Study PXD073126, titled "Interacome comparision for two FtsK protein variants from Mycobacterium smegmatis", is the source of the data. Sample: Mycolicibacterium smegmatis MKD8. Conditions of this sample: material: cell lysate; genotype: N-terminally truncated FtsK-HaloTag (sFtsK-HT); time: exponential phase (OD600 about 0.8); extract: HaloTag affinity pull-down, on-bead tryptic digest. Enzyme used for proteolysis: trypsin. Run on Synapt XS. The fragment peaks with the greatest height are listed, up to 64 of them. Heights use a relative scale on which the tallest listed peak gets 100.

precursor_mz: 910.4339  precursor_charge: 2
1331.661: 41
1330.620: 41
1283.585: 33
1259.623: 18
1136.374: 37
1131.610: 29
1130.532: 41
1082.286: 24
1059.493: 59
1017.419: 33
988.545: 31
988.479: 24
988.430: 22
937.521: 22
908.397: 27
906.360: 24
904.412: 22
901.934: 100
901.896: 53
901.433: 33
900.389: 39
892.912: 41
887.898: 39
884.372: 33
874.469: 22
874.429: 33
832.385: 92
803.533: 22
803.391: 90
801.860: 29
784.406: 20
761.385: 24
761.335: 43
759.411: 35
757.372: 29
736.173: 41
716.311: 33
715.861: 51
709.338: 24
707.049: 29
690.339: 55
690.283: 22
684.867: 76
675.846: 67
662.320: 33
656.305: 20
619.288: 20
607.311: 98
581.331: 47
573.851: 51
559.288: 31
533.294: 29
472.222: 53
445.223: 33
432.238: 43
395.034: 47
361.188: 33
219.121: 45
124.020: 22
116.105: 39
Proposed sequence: FAAAEAEAANAPVSNGSSR 90%
Modifications: none
Molecular formula: C75H118N24O29
Calculated mass: 1818.8497 Da
Mass error: +2.0 ppm
Share of listed intensity explained: 29%
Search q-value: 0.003
From protein: Small ribosomal subunit protein bS1 (rpsA, A0QYY6)
Protein positions: 435-453
Organism: Mycolicibacterium smegmatis
Annotation: 361.188: b4, 472.222: b5-H2O, 761.335: b8, 803.391: y8, 832.385: b9, 874.429: y9, 901.433: parent-H2O²⁺, 901.934: parent-NH3²⁺, 988.479: y10, 1059.493: y11, 1130.532: y12, 1283.585: b14-NH3, 1330.620: y14